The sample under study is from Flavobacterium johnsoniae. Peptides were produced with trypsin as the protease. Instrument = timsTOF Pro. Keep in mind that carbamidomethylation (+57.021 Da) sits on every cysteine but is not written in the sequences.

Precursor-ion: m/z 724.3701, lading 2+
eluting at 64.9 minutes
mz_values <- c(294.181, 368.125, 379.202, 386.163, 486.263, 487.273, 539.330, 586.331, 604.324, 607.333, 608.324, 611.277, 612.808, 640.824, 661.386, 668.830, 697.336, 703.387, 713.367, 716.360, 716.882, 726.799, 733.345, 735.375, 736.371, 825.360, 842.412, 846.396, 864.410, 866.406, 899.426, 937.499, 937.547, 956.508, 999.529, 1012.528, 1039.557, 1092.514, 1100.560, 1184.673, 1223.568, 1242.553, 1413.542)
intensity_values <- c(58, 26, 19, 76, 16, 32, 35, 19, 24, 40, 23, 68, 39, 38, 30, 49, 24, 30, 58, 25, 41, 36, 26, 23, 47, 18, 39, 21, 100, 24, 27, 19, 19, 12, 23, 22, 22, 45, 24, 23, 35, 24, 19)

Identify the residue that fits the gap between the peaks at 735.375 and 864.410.
With a residue mass of 129.043, glutamate (E) matches the gap of 129.035.

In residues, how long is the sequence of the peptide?
13 residues in total.

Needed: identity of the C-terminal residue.
The residue is lysine (K).

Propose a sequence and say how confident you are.
LIEEVEELGGMTK, 99%

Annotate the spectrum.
{"y3": 379.202, "y11++": 611.277, "b6": 713.367, "y7": 735.375, "b7": 842.412, "y8-H2O": 846.396, "y8": 864.410, "b8-H2O": 937.499, "b9": 1012.528, "y10": 1092.514}

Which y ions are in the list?
y3, y7, y8, y10 and y11.

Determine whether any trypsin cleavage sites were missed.
The peptide contains none.

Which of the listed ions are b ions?
b6, b7 and b9.